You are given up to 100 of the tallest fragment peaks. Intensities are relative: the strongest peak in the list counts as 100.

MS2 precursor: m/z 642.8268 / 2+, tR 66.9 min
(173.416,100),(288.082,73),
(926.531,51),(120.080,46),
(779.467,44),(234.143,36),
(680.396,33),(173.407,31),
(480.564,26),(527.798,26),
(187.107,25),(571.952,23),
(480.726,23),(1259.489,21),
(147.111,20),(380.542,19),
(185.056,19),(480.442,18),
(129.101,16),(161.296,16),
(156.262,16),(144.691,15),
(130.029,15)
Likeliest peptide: DDGAFVK[+58.0055]FLSK
Probability correct: 0.70
Observed mass: 1283.639 Da
What each peak is:
  120.080 imm(F)
  129.101 y1-H2O
  147.111 y1
  234.143 y2
  288.082 b3
  527.798 y9++
  680.396 y5
  779.467 y6
  926.531 y7

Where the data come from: The biological material was derived from Saccharomyces cerevisiae. Recorded for this sample: strain: BY4741; material: cell lysate; genotype: Asc1-3xFLAG tagged; treatment: heat shock 42°C; time: 1 h; medium: YPD; extract: anti-FLAG immunoprecipitation. Digestion enzyme: trypsin. The mass spectrometer used for acquisition was Orbitrap Fusion.